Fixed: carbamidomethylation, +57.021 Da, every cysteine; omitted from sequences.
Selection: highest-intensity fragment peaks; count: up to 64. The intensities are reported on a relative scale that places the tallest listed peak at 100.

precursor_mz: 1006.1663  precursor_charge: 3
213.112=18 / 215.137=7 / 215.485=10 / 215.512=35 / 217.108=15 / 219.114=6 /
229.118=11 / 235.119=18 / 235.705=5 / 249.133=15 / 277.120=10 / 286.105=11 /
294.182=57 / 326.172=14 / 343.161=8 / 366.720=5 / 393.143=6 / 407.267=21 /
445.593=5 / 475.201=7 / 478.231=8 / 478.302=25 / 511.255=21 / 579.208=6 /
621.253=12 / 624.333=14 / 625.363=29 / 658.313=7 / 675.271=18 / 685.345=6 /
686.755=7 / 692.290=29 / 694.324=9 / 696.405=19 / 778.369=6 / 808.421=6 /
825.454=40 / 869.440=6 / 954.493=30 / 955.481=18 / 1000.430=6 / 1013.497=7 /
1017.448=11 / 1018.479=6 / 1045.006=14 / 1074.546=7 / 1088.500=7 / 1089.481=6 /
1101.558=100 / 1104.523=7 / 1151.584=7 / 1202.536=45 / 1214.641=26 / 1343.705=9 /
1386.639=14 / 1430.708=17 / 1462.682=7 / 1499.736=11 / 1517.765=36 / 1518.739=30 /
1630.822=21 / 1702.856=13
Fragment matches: 294.182 [y2 +FK], 407.267 [y3 +I], 478.302 [y4 +A], 625.363 [y5 +F], 696.405 [y6 +A], 825.454 [y7 +E], 954.493 [y8 +E], 1101.558 [y9 +F], 1214.641 [y10 +L], 1343.705 [y11 +E], 1430.708 [y12 +S], 1517.765 [y13 +S], 1630.822 [y14 +I], 229.118 [b2 +LD], 343.161 [b3 +N], 621.253 [b5 +YD], 692.290 [b6 +A], 1017.448 [b9 +PDI], 1088.500 [b10 +A], 1202.536 [b11 +N], 1386.639 [b13 +IA], 1499.736 [b14 +I], 808.421 [y7-NH3], 675.271 [b6-NH3], 1000.430 [b9-NH3], 219.114 [AF internal], 277.120 [FE internal], 326.172 [PDI internal], 393.143 [DNY internal], 624.333 [PDIANI internal]
Ranking:
1) LDNYDAPDIANIAISSELFEEAFAIFK | 99%
Molecular formula: C139H206N30O45
Calculated monoisotopic mass: 3015.4753 Da
Explained intensity: 65%
Bond coverage: 20 of 26
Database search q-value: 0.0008
Protein: Clathrin heavy chain (cltca, A0A286YAZ4)
Residues: 1051-1077
Precursor neutral mass: 3015.477 Da
Residues whose order the peaks leave open: L1-D2, Y4-D5, P7-I9, I12-A13, F26-K27

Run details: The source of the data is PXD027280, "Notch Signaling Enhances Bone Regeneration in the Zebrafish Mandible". organism=Danio rerio. Recorded for this sample: material: regenerating mandible tissue. Enzyme used for proteolysis: trypsin. Mass spectrometer used: Q Exactive HF. The software merged each recognised isotope cluster into one peak at charge 1.